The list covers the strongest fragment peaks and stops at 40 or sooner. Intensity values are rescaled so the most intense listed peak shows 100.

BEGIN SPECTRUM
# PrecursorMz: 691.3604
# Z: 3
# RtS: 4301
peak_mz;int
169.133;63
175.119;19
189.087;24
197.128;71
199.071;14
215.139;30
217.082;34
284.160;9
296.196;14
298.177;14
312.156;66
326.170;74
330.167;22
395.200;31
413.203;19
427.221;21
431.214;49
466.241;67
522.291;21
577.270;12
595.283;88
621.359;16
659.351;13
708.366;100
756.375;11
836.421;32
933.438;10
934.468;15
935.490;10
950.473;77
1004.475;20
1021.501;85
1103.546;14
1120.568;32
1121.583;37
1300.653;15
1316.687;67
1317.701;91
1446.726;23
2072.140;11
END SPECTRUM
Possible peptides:
* DTITPVEPVVANQLEAGYR, 0.99
Modified residues: none; Molecular formula: C91H146N24O31; Precursor error: +0.4 ppm; Intensity explained: 91%; Backbone bonds with an ion: 13 of 18; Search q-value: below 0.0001; Species: Sordaria macrospora; Residues whose order the peaks leave open: D1-T2, P5-E7, P8-V9, G17-Y18
Annotated peaks: 169.133 int PV-CO; 175.119 y1; 189.087 a2; 197.128 int PV; 199.071 b2-H2O; 215.139 int TI; 217.082 b2; 296.196 int PVV; 298.177 int TPV; 312.156 b3-H2O; 326.170 int PVE; 330.167 b3; 395.200 y3; 413.203 b4-H2O; 427.221 int TPVE; 431.214 b4; 466.241 y4; 522.291 int PVEPV; 577.270 y5-H2O; 595.283 y5; 621.359 int PVEPVV; 708.366 y6; 756.375 b7; 836.421 y7; 933.438 y8-NH3; 950.473 y8; 1004.475 y9-NH3; 1021.501 y9; 1103.546 y10-NH3; 1120.568 y10; 1316.687 y12; 1317.701 y12 M+1

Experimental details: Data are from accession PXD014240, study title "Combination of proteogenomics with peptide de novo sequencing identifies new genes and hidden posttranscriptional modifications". organism=Sordaria macrospora. Recorded for this sample: strain: R19027 (wild type); genotype: wild type; genome: PRJNA391581; material: mycelium; time: 7 days; medium: BMM liquid medium; method: trypsin digestion, pH 8. The protease here was trypsin.